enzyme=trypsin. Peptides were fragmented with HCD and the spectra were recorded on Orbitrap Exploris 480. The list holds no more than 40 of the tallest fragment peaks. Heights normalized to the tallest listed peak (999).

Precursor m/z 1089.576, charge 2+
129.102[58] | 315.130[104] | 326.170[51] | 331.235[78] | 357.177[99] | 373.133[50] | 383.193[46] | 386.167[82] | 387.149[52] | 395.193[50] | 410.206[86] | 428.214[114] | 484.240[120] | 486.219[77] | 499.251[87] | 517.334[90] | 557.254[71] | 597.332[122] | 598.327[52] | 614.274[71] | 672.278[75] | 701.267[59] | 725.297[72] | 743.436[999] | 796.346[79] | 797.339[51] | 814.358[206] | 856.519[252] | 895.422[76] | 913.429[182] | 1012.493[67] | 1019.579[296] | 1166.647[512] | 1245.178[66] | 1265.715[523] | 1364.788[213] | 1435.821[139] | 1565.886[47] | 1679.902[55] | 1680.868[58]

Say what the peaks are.
y(3)+ at 331.24 | y(5)+ at 517.33 | y(7)+ at 743.44 | y(8)+ at 856.52 | y(9)+ at 1019.58 | y(10)+ at 1166.65 | y(11)+ at 1265.72 | y(12)+ at 1364.79 | y(13)+ at 1435.82 | y(15)+ at 1679.90 | b(4)+ at 357.18 | b(5)+ at 428.21 | b(6)+ at 499.25 | b(7)+ at 614.27 | b(9)+ at 814.36 | b(10)+ at 913.43 | b(11)+ at 1012.49 | y(1)-H2O+ at 129.10 | b(5)-H2O+ at 410.21 | b(9)-H2O+ at 796.35 | b(10)-H2O+ at 895.42 | int. DAAD at 373.13 | int. AADE at 387.15 | int. PESVA at 484.24

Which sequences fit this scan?
* GALDAADEAVVFYIPESVAIK - 99%